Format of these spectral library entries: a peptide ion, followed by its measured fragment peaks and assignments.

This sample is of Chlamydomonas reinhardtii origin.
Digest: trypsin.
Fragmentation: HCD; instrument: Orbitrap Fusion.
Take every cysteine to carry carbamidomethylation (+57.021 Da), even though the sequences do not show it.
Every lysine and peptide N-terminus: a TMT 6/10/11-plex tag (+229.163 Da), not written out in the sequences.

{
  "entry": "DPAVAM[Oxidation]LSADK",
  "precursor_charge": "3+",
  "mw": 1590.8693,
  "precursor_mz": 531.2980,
  "peaks": [[138.0552, 544], [159.0762, 259, "int. SA"], [173.1287, 273, "int. LS-28"], [173.4723, 388], [175.1192, 808], [184.0387, 216], [184.0970, 2755], [201.1235, 354, "int. LS"], [202.0535, 359], [219.0800, 491, "int. AM[Oxidation]"], [230.1708, 1833, "intact tag"], [233.1321, 500, "int. M[Oxidation]L-28"], [237.1682, 1286], [261.1272, 304, "int. M[Oxidation]L"], [287.6917, 217], [288.1998, 177], [290.1456, 198], [306.6821, 872], [329.2400, 227], [330.2723, 209], [342.2003, 2510], [345.1972, 898, "b1"], [351.2245, 420], [376.2762, 5032, "y1"], [414.2483, 237], [415.7188, 1041], [426.2643, 554], [442.3246, 256], [444.3098, 353], [473.2708, 196], [473.3293, 10000], [474.7718, 353], [477.3229, 364], [483.7786, 388], [485.2955, 392, "a3"], [491.3033, 3954, "y2"], [503.2657, 1046], [503.9637, 263], [504.2769, 363], [509.9642, 906, "precursor-64^3"], [513.2883, 3599, "b3"], [522.8113, 404], [534.3450, 311], [555.4088, 452], [562.3411, 5240, "y3"], [574.3791, 932], [575.2977, 532], [584.3599, 793, "a4"], [591.3769, 384], [592.3726, 235], [602.3365, 865], [605.3823, 182], [612.3566, 6918, "b4"], [631.3649, 503, "y4-18"], [648.3726, 249], [649.3735, 8297, "y4"], [655.3976, 327, "a5"], [662.3411, 241], [673.3719, 1199], [675.3846, 265], [678.4002, 189], [682.3956, 233], [683.3942, 8636, "b5"], [688.3936, 608], [701.4441, 727], [732.4108, 222], [734.3896, 202], [735.4329, 355], [742.3937, 1039], [744.4423, 440, "y5-18"], [759.4291, 317], [760.4051, 1876], [762.4573, 2865, "y5"], [766.4283, 1010, "b6-64"], [772.4472, 200], [773.4729, 297], [786.4366, 257], [806.4644, 268], [807.4657, 275], [827.4785, 183], [830.4306, 3694, "b6"], [833.4514, 193], [845.4973, 508, "y6-64"], [855.4805, 596], [856.4714, 330], [872.5098, 286], [873.4933, 1354], [874.4825, 1160], [875.4625, 328], [879.5154, 174, "b7-64"], [888.5041, 720], [890.5167, 5405], [904.5260, 216], [905.4991, 546], [906.5217, 353], [907.5079, 653], [909.4913, 222, "y6"], [916.5322, 228, "y7-64"], [943.5132, 229, "b7"], [1101.6013, 295]]
}
Conf.: confident, 99%